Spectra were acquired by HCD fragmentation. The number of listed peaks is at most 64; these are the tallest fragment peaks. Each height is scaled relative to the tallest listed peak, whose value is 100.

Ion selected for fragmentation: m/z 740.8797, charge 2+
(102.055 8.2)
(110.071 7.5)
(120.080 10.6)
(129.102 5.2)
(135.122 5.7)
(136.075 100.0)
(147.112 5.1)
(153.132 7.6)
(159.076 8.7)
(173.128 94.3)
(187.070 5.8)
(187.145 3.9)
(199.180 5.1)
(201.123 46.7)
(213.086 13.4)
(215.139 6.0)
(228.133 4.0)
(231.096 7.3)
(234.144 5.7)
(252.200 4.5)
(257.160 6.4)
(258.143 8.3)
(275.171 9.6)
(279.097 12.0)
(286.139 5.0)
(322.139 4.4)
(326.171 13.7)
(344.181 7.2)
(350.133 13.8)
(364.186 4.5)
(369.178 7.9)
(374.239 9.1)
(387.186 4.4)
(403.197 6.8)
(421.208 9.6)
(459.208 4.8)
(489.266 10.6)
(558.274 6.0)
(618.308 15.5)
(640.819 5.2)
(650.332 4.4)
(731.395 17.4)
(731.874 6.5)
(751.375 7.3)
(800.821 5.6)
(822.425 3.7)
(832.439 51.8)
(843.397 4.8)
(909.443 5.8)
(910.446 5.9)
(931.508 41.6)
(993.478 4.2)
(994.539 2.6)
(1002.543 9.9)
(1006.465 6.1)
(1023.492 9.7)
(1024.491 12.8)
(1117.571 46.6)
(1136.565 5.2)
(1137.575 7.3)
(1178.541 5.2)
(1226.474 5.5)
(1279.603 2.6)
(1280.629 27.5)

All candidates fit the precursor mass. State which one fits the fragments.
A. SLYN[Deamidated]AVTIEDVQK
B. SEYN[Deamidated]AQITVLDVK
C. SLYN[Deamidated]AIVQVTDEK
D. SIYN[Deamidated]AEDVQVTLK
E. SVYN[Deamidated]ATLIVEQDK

Best fit: A
Matches (b and y ions) = 14 for A, 1 for B, 8 for C, 8 for D and 3 for E.

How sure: 0.99
Ion assignments:
- 102.055: imm(E)
- 129.102: y1-H2O
- 136.075: imm(Y)
- 147.112: y1
- 159.076: int N[Deamidated]A-CO
- 173.128: a2
- 187.070: int N[Deamidated]A
- 187.145: int TI-CO
- 201.123: b2
- 215.139: int TI
- 228.133: int VQ
- 257.160: y2-H2O
- 258.143: y2-NH3
- 275.171: y2
- 279.097: int YN[Deamidated]
- 286.139: int N[Deamidated]AV
- 326.171: int TIE-H2O
- 344.181: int TIE
- 350.133: int YN[Deamidated]A
- 364.186: b3
- 374.239: y3
- 387.186: int N[Deamidated]AVT
- 459.208: int TIED
- 489.266: y4
- 618.308: y5
- 640.819: y11 2+
- 731.395: y6
- 731.874: prec-H2O 2+
- 832.439: y7
- 931.508: y8
- 1002.543: y9
- 1117.571: y10
- 1280.629: y11